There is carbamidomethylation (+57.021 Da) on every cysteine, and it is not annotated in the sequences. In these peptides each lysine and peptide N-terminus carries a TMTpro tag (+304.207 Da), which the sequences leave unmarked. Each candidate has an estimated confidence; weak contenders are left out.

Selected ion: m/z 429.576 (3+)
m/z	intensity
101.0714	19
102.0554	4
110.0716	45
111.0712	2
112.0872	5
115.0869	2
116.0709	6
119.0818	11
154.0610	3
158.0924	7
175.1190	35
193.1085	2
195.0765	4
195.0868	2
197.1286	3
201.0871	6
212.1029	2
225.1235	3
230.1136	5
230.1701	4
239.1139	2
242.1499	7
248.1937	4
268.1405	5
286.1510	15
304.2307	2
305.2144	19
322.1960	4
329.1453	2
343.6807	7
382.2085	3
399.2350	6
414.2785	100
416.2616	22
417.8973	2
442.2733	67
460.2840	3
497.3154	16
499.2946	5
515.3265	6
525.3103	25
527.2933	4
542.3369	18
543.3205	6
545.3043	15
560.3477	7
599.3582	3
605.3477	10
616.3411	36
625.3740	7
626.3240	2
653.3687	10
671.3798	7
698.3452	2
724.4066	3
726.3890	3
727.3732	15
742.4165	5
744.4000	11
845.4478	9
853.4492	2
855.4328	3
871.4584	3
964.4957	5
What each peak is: 175.12 [y1], 416.26 [y3], 545.30 [y4], 616.34 [y5], 744.40 [y6], 845.45 [y7], 442.27 [b1], 543.32 [b2], 671.38 [b3], 742.42 [b4], 871.46 [b5], 158.09 [y1-17], 286.15 [y2-17], 399.24 [y3-17], 527.29 [y4-18], 726.39 [y6-18], 727.37 [y6-17], 525.31 [b2-18], 653.37 [b3-18], 724.41 [b4-18], 853.45 [b5-18], 414.28 [a1], 515.33 [a2], 201.09 [internal-AE], 212.10 [internal-TQ-18], 230.11 [internal-TQ], 242.15 [internal-LQ], 329.15 [internal-QAE], 101.07 [imm(Q)], 102.06 [imm(E)], 110.07 [imm(H)], 112.09 [imm(R-17)], 305.21 [whole tag]
Peptide: HTQAELQR
Match confidence: 0.99
Theoretical neutral mass: 1285.7063 Da
Backbone bonds with an ion: 6 of 7

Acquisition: The biological source of the sample is Homo sapiens. The study profiled the effects of 46 drugs and 8 tool compounds with different levels of liver-injury concern on the secretome of HepaRG hepatocyte-like cells, using TMT-based proteomics. Intracellular thermal proteome profiling was used to link dysregulated mechanisms to extracellular markers. Conditions of this sample: strain: HepaRG. The proteins were cleaved with trypsin.